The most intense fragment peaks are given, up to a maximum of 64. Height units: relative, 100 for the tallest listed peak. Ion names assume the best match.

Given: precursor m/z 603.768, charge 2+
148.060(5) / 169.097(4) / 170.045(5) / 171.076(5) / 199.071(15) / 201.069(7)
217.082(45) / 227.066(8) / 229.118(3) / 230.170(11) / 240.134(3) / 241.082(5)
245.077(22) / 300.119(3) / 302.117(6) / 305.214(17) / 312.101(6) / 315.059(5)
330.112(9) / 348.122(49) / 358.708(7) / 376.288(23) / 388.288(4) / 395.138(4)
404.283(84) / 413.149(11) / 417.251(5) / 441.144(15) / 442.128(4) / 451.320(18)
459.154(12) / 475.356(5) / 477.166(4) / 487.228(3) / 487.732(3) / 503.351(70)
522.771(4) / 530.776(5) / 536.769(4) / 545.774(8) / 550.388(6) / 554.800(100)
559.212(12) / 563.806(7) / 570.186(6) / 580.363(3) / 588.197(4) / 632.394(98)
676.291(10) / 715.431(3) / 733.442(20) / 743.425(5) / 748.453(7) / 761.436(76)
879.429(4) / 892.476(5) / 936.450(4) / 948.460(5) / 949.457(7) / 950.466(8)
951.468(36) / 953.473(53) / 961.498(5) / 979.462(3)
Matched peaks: y1 +E 148.060, y2 +S(+79.97) 315.059, b1 +(+304.21)-V 404.283, b2 +V 503.351, b3 +E 632.394, b4 +E 761.436, b5 +M 892.476, y2-H3PO4 217.082, y3-H3PO4 348.122, y4-H3PO4 477.166, b4-H2O 743.425, b6-H3PO4 961.498, a1 376.288, a2 475.356, a4 733.442, int(VE) 229.118, whole tag 305.214
Top hit: (+304.21)-VVEEMS(+79.97)E
ID confidence: 99%
Lower-ranked matches: none
Modified residues: a TMTpro tag on the N-terminus and phosphorylation on S6
Chemical formula: C41[13C]7H81N8[15N]2O21PS
Source protein: H/ACA ribonucleoprotein complex subunit DKC1 (Dkc1, Q9ESX5)
Residues: 503-509
Order not shown by the fragments: none

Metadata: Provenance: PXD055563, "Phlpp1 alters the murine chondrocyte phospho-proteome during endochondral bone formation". The sample material stems from Mus musculus. Recorded for this sample: material: chondrocytes; extract: phosphopeptide enriched (Fe-NTA); fraction: 05. Proteins were subjected to digestion with trypsin. Acquired on Orbitrap Fusion Lumos.